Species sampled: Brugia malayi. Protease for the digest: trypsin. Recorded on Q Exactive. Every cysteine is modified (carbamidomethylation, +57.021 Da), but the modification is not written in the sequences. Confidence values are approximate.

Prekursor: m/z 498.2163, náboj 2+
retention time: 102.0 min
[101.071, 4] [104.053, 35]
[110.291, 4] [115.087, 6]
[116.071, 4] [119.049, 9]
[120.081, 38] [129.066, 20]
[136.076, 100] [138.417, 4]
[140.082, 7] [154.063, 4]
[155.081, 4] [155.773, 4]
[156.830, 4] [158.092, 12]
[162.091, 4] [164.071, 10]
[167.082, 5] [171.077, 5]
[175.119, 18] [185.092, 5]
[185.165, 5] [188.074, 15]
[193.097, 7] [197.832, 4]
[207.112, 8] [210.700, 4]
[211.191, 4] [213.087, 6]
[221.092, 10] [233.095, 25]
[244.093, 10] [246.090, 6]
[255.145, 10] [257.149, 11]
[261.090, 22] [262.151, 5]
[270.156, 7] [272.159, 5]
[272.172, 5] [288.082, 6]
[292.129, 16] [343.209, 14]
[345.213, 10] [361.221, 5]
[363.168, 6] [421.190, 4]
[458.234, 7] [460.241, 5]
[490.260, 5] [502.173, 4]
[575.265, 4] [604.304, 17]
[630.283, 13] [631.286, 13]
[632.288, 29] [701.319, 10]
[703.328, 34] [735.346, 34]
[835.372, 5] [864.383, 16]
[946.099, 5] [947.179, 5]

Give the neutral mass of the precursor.
From (m/z − 1.00728) × 2 we get 994.418 Da.

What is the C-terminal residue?
Arginine (R).

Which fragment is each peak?
104.053 [immonium M], 158.092 [y1-NH3], 175.119 [y1], 233.095 [a2], 261.090 [b2], 262.151 [y2], 343.209 [y3-H2O], 361.221 [y3], 490.260 [y4], 604.304 [y5], 735.346 [y6], 864.383 [y7]

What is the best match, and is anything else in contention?
MEMNEVSR (0.99)

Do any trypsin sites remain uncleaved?
Count: 0.